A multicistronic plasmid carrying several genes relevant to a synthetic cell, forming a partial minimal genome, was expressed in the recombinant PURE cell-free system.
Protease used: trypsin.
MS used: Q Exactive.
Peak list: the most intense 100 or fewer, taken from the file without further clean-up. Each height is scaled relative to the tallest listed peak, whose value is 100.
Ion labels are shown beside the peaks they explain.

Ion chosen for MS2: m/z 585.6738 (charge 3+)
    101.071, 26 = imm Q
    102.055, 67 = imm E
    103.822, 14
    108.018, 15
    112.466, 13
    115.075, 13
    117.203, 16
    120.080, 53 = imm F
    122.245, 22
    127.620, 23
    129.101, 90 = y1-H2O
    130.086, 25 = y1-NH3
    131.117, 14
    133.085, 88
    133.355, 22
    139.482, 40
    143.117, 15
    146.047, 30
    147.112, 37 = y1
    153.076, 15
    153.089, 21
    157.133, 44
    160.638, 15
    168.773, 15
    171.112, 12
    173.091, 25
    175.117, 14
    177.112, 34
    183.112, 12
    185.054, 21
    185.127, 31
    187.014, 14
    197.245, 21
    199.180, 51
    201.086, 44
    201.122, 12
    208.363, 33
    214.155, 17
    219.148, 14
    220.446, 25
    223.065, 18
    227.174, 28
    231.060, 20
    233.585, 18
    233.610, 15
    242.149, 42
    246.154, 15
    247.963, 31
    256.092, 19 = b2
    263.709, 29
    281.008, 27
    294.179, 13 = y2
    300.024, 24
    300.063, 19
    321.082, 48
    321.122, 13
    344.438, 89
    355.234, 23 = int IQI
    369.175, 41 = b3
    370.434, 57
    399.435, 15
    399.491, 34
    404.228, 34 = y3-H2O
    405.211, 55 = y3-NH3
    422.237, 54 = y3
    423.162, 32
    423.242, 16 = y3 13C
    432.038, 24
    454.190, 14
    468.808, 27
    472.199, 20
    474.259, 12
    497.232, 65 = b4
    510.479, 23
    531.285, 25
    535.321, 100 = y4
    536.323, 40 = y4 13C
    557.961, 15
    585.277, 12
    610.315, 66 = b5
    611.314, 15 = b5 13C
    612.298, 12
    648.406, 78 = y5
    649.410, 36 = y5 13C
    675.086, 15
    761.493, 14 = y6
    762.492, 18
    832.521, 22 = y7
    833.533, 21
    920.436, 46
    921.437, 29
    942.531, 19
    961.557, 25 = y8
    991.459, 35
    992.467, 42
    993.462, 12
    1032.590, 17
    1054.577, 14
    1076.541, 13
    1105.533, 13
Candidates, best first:
1. [Delta:H(2)C(2)]-NDIQIIAEALLIQFK 90%
Mods: an acetaldehyde adduct on the N-terminus
Monoisotopic mass: 1753.9978 Da
Matched intensity: 35%
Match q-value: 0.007
Protein match: DNA polymerase (2, P03680)
Neutral mass: 1754.000 Da
Residues whose order the peaks leave open: N1-D2, I6-A7